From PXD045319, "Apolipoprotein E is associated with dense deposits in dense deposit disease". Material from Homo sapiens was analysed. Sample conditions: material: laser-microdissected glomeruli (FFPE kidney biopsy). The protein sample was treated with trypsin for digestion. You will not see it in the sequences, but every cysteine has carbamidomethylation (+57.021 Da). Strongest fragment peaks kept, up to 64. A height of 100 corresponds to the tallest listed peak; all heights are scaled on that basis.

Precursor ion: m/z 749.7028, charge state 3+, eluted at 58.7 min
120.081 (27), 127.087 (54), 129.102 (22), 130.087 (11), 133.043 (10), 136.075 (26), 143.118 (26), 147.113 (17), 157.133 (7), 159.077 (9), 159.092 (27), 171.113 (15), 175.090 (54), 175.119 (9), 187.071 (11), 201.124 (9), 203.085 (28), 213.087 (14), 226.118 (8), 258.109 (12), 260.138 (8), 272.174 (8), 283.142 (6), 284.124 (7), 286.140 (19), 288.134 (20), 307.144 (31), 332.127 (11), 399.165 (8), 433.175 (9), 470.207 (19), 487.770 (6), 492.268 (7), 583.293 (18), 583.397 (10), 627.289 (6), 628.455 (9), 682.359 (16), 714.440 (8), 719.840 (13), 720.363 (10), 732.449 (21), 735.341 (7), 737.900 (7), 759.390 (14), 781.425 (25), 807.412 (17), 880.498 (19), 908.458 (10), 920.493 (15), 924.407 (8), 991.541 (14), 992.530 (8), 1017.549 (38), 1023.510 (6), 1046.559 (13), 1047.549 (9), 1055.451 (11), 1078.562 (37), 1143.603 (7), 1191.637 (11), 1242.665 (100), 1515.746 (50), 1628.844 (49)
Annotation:
y1 +K 147.113
y2 +C 307.144
y3 +Y 470.207
y4 +L 583.293
y5 +V 682.359
y6 +V 781.425
y7 +V 880.498
y8 +H 1017.549
y10 +PQ 1242.665
y14 1628.844
b2 +AM 203.085
b3 +E 332.127
b4 +T 433.175
y1-H2O 129.102
y1-NH3 130.087
a2 175.090
internal SA 159.077
internal AD 187.071
internal LS 201.124
internal DP 213.087
internal PQ 226.118
internal TW-CO 260.138
internal ADP 284.124
internal TW 288.134
C(cam) immonium 133.043
Y immonium 136.075
W immonium 159.092
Peptide: AMETWLSADPQHVVVLYCK
Confidence: 99%
Alternative assignments: none in contention
Formula: C101H155N25O29S2; Error: +0.1 ppm; Intensity explained: 54%; Protein match: Tensin-2 (TNS2, Q63HR2); Neutral mass: 2246.087 Da; Order taken from the database: A1-M2, L6-D9, P10-Q11